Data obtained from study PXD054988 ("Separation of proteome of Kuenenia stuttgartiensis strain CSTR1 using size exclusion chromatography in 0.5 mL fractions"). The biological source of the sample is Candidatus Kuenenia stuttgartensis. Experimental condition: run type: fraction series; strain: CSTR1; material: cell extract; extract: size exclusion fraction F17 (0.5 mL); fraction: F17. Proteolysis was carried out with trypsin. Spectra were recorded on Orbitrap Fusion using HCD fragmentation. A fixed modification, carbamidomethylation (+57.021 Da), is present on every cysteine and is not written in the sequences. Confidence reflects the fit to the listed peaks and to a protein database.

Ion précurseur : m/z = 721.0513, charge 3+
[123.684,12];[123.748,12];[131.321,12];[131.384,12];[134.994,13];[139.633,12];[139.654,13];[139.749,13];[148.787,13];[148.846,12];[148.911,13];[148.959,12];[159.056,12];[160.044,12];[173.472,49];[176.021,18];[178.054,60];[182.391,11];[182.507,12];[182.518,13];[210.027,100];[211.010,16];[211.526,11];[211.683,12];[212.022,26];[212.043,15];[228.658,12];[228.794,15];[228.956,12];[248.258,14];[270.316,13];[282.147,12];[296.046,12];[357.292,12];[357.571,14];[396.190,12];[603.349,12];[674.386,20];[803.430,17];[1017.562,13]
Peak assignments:
- 603.349: y5
- 674.386: y6
- 803.430: y7
- 1017.562: y9
Best match: IDYLSIVNPETLEAVTEVR (0.60)